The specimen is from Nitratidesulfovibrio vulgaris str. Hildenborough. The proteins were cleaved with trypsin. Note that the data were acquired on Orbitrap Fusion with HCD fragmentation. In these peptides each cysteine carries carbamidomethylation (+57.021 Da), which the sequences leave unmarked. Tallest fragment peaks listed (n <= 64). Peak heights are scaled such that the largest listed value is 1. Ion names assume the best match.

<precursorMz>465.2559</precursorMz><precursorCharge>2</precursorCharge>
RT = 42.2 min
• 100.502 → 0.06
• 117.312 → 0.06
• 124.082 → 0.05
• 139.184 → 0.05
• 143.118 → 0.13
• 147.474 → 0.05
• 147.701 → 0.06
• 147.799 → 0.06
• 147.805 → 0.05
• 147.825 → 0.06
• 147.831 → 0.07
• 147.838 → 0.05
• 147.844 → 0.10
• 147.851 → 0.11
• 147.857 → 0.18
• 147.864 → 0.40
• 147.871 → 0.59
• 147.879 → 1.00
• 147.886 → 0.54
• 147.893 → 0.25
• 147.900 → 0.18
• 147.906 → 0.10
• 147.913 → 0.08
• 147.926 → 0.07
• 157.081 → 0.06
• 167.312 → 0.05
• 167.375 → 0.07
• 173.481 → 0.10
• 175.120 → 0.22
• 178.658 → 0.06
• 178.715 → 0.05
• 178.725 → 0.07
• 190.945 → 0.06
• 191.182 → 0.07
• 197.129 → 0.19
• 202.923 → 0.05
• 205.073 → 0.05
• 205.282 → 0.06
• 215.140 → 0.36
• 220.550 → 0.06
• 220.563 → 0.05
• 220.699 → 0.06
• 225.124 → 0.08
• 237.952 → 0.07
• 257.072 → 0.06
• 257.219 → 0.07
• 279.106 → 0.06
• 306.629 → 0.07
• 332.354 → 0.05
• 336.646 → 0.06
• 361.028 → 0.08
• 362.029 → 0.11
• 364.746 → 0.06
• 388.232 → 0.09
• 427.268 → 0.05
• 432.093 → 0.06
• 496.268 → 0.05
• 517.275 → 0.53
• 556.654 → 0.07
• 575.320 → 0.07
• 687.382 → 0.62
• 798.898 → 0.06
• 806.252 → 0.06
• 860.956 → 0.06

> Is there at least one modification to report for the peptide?
The answer is no.

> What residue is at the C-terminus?
R, arginine.

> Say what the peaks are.
175.120,y1
215.140,a2
225.124,b2-H2O
388.232,y3
517.275,y4
687.382,y6

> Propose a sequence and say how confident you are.
ELGLENVR
Match confidence: high
Could also be: -